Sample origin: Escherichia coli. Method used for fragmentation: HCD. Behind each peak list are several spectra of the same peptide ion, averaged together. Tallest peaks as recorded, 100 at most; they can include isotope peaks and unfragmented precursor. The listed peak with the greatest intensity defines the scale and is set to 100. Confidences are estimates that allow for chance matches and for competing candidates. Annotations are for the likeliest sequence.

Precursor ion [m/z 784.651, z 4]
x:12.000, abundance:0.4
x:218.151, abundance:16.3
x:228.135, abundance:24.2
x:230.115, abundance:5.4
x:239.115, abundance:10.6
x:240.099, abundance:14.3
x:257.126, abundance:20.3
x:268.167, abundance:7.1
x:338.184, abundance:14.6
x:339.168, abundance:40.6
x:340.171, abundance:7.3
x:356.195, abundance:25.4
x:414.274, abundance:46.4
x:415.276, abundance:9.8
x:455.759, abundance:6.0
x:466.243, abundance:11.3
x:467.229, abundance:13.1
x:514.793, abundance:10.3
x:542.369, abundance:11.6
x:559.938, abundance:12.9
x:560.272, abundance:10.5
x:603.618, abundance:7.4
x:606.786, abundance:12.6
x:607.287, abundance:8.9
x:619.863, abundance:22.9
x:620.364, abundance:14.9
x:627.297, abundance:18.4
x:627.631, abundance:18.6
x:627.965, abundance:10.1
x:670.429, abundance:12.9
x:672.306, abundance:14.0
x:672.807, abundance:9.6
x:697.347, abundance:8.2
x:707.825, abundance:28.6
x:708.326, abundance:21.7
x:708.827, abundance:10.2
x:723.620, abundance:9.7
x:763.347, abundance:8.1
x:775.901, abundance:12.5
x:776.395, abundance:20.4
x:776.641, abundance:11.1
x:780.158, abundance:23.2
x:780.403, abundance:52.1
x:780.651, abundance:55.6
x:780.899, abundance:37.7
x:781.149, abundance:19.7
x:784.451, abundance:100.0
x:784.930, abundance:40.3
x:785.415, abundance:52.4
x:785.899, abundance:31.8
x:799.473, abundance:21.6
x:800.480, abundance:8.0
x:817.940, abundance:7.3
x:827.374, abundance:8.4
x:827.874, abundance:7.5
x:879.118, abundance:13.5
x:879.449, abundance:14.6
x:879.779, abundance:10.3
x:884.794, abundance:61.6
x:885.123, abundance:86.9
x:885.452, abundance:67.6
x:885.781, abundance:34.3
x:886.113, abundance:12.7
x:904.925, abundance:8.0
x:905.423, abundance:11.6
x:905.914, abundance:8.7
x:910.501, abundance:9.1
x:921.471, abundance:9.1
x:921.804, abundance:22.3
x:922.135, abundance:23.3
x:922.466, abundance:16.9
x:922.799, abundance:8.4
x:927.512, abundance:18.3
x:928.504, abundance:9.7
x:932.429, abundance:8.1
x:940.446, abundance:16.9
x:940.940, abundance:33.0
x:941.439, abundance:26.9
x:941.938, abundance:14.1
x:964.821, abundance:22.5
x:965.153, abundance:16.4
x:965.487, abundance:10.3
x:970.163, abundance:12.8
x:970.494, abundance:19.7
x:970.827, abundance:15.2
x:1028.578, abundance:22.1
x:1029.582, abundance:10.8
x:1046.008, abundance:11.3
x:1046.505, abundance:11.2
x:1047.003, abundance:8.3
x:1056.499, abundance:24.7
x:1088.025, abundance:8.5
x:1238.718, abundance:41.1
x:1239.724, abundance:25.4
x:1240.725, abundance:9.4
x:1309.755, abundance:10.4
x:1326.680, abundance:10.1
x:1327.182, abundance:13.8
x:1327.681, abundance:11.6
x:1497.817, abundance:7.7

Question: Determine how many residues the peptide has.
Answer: 27 amino acid residues.

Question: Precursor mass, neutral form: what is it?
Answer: A neutral mass of 3134.575 Da follows from (m/z − 1.00728) × 4.

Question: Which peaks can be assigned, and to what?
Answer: [(218.151, "y2 +AK"), (414.274, "y4 +PV"), (542.369, "y5 +K"), (670.429, "y6 +Q"), (799.473, "y7 +E"), (1028.578, "y9 +TQ"), (514.793, "y9²⁺"), (1238.718, "y11 +PL"), (619.863, "y11²⁺"), (1309.755, "y12 +A"), (1497.817, "y14 +GM"), (817.940, "y15²⁺ +H"), (1326.680, "y23²⁺"), (884.794, "y23³⁺"), (970.163, "y25³⁺ +QQ"), (228.135, "b2 +QV"), (356.195, "b3 +Q"), (910.501, "y8-NH3"), (455.759, "y8-NH3²⁺"), (338.184, "b3-H2O"), (339.168, "b3-NH3"), (466.243, "b4-H2O"), (467.229, "b4-NH3"), (904.925, "b15-H2O²⁺"), (905.423, "b15-NH3²⁺"), (940.940, "b16-NH3²⁺"), (1046.008, "b18-NH3²⁺"), (780.158, "prec-H2O⁴⁺"), (780.403, "prec-NH3⁴⁺"), (230.115, "internal-TQ"), (257.126, "internal-QQ"), (268.167, "internal-PVA"), (697.347, "internal-PLTQEQ"), (340.171, "b3-NH3 13C"), (415.276, "y4 13C"), (620.364, "y11²⁺ 13C"), (780.651, "prec-NH3⁴⁺ 13C"), (780.899, "prec-NH3⁴⁺ 13C2"), (781.149, "prec-NH3⁴⁺ 13C3"), (800.480, "y7 13C"), (885.123, "y23³⁺ 13C"), (885.452, "y23³⁺ 13C2"), (885.781, "y23³⁺ 13C3"), (905.914, "b15-NH3²⁺ 13C"), (941.439, "b16-NH3²⁺ 13C"), (941.938, "b16-NH3²⁺ 13C2"), (970.494, "y25³⁺ 13C"), (970.827, "y25³⁺ 13C2"), (1029.582, "y9 13C"), (1046.505, "b18-NH3²⁺ 13C"), (1047.003, "b18-NH3²⁺ 13C2"), (1239.724, "y11 13C"), (1240.725, "y11 13C2"), (1327.182, "y23²⁺ 13C"), (1327.681, "y23²⁺ 13C2")]

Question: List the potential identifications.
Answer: QVQQPVMDRYQQHGMAPLTQEQKPVAK
Probability: 99%

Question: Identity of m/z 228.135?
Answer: Peak m/z 228.135 -> b2: the first 2 residues (QV), charge 1+.